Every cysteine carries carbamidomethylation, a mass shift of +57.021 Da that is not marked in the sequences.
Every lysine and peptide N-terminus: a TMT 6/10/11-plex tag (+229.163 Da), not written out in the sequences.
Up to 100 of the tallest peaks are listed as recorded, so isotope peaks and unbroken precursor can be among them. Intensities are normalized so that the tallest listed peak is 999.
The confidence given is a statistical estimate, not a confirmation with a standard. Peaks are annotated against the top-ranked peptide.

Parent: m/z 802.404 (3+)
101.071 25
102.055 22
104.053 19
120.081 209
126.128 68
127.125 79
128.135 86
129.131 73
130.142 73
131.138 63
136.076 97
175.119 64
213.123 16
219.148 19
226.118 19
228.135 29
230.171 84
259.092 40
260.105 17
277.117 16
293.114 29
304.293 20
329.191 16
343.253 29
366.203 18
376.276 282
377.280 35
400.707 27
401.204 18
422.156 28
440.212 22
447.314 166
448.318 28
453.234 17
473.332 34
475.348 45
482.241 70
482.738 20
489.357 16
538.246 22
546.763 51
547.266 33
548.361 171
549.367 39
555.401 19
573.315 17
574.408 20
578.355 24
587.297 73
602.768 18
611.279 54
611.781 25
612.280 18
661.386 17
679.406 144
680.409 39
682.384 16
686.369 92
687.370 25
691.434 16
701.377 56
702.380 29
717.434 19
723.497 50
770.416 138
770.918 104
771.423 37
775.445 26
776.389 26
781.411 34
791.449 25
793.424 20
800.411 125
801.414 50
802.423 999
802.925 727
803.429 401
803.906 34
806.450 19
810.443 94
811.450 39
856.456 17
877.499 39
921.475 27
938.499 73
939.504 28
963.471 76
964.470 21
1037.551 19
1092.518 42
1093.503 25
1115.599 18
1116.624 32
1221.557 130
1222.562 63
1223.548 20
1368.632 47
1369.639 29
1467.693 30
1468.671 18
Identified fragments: 376.276 y1, 447.314 y2, 548.361 y3, 679.406 y4, 810.443 y5, 938.499 y6, 587.297 b4, 686.369 b5, 800.411 b6, 963.471 b7, 1092.518 b8, 1221.557 b9, 1368.632 b10, 1467.693 b11, 661.386 y4-H2O, 921.475 y6-NH3, 228.135 int. QV, 259.092 int. EE, 260.105 int. QM, 277.117 int. EF, 293.114 int. YE, 422.156 int. YEE, 101.071 imm Q, 102.055 imm E, 104.053 imm M, 120.081 imm F, 136.076 imm Y, 230.171 tag ion, 126.128 reporter, 127.125 reporter, 128.135 reporter, 129.131 reporter, 130.142 reporter, 131.138 reporter, 377.280 y1 M+1, 448.318 y2 M+1, 549.367 y3 M+1, 680.409 y4 M+1, 687.370 b5 M+1, 801.414 b6 M+1, 811.450 y5 M+1, 939.504 y6 M+1, 964.470 b7 M+1, 1222.562 b9 M+1, 1369.639 b10 M+1
Candidate: GDGQVNYEEFVQMMTAK
Estimated confidence: 0.99
Alternative assignments: nothing close
Modified residues: only the fixed ones
Formula: C99[13C]8H167N23[15N]2O33S2
Bonds covered: 13 of 16
Order taken from the database: G1-Q4

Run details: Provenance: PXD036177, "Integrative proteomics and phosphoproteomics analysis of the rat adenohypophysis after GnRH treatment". Sample from Rattus norvegicus. Sample details: material: adenohypophysis; multiplexed conditions: negative control and GnRH (gonadorelin) treated. Proteins were cut into peptides with trypsin. Acquisition details: instrument Q Exactive HF, fragmentation HCD.